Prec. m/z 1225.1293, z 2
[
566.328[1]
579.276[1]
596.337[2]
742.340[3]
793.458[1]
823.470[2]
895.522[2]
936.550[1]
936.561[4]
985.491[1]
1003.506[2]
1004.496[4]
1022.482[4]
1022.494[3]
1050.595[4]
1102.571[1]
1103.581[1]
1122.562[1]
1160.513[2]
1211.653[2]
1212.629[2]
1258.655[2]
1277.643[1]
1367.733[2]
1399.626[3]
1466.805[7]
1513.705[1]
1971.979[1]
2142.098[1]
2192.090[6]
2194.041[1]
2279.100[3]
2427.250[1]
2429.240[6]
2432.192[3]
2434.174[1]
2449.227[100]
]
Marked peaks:
579.276	y5
742.340	y6 +Y
1160.513	y10
1399.626	y13 +PAA
1513.705	y14 +N
2192.090	y20
2279.100	y21 +S
596.337	b6
823.470	b8 +NI
936.550	b9 +I
1050.595	b10 +N
2449.227	p
Proposed peptides:
* VASPQLNIINPAAGMMVYDTTSR, 90%
Formula: C105H173N29O34S2
Matched intensity: 70%
Cleavages seen: 9 of 22
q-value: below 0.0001
Neutral mass: 2448.244 Da

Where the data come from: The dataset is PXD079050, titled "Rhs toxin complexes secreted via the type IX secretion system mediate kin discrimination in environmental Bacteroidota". Sampled organism(s): Chryseobacterium nematophagum. The digesting enzyme was trypsin. Instrument | timsTOF HT.